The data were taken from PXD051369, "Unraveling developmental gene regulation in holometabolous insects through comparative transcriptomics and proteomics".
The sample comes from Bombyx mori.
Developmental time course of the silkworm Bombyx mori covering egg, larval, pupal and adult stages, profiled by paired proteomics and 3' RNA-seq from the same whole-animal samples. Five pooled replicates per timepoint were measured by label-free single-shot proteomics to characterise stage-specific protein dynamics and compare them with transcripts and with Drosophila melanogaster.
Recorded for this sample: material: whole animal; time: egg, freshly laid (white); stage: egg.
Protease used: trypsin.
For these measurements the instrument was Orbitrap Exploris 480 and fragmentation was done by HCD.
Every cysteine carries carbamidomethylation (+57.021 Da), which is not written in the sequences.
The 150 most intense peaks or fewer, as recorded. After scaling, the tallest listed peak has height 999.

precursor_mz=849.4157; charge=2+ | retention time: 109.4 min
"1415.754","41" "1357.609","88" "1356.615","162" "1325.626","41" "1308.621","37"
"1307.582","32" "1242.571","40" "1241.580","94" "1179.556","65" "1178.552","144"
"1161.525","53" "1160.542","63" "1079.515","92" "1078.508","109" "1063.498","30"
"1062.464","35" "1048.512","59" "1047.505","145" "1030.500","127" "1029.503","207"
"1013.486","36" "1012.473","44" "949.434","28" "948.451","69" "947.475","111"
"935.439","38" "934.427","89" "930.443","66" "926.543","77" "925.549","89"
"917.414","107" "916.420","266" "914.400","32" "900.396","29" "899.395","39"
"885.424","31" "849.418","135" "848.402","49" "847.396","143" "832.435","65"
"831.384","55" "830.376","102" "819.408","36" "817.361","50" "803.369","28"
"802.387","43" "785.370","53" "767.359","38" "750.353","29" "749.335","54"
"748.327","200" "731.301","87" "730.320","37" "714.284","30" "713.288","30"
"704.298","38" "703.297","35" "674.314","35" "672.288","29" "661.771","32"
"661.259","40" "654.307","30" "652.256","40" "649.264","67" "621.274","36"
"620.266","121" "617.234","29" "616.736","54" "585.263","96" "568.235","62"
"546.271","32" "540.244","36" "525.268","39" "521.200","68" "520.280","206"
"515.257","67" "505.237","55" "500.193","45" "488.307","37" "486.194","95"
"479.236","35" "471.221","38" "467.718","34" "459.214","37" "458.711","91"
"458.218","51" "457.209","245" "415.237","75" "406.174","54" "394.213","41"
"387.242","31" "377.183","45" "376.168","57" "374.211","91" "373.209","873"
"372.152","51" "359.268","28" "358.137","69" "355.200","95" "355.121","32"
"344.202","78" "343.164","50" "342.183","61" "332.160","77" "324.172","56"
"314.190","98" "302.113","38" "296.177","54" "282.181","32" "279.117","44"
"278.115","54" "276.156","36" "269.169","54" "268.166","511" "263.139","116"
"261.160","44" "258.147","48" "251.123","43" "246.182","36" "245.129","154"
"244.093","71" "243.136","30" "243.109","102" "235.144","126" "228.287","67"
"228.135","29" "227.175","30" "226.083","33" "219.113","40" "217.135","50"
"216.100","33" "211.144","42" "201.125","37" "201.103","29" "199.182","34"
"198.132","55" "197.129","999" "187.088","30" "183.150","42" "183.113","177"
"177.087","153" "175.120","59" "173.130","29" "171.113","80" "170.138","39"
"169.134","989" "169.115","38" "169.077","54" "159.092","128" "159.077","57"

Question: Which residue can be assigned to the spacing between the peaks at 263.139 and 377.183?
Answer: For a gap of 114.044, the match is asparagine (N), with residue mass 114.043.

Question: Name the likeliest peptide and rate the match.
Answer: VYNQDQVSIMFPVAS [99%]

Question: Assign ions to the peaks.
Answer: y2-H2O 159.077, y2 177.087, a2 235.144, b2-H2O 245.129, y3-H2O 258.147, b2 263.139, internal-PVA 268.166, internal-PVA 13C 269.169, y3 276.156, internal-DQV 343.164, y4-H2O 355.200, internal-NQD 358.137, internal-QDQ 372.152, y4 373.209, y4 13C 374.211, internal-MFP 376.168, b3 377.183, internal-YNQ 406.174, internal-FPVA 415.237, internal-QDQV 471.221, internal-SIMF 479.236, internal-NQDQ 486.194, b4 505.237, y5 520.280, internal-YNQD 521.200, b5 620.266, b5 13C 621.274, b6-H2O 730.320, b6-NH3 731.301, b6 748.327, b6 13C 749.335, b7-NH3 830.376, b7-NH3 13C 831.384, b7 847.396, b7 13C 848.402, precursor 2+ 849.418, b8-H2O 916.420, b8 934.427, b9-H2O 1029.503, b9-H2O 13C 1030.500, b9 1047.505, b9 13C 1048.512, b10-H2O 1160.542, b10-NH3 1161.525, b10 1178.552, b10 13C 1179.556, b11 1325.626

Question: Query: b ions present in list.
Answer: b2, b3, b4, b5, b6, b7, b8, b9, b10 and b11.

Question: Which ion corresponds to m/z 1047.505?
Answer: m/z 1047.505: b9, the first 9 residues (VYNQDQVSI), charge 1+.

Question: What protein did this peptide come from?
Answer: Vitellogenin (VG, Q27309), residues 925 to 939 (not unique: other genes encoding it, 1).

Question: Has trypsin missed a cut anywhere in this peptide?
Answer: There are none.